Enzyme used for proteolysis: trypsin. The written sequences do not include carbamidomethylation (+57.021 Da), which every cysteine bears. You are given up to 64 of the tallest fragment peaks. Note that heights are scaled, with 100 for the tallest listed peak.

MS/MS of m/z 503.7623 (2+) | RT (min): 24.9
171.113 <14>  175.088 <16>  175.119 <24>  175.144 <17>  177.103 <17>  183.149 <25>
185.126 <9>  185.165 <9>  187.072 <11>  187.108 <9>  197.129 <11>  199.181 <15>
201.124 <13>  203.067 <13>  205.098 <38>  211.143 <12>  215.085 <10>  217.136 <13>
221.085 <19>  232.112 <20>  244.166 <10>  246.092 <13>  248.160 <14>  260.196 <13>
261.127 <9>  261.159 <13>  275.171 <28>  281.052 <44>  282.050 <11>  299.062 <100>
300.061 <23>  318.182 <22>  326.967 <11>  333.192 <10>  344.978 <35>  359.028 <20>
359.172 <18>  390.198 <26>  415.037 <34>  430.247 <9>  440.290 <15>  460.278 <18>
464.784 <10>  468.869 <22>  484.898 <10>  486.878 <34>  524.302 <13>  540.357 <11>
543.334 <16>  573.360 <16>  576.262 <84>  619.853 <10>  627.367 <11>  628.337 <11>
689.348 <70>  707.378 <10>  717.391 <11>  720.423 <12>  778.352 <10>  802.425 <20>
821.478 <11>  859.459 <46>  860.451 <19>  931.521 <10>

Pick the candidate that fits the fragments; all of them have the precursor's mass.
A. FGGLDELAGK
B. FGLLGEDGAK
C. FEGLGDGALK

Option: B; peptide: FGLLGEDGAK. b and y ions matched in the spectrum: 4 for A, 8 for B and 2 for C.

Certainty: 0.99
Ion assignments: [(576.262, "y6"), (689.348, "y7"), (859.459, "y9"), (205.098, "b2"), (275.171, "y3"), (390.198, "y4"), (318.182, "b3"), (802.425, "y8"), (177.103, "a2"), (201.124, "y2-17")]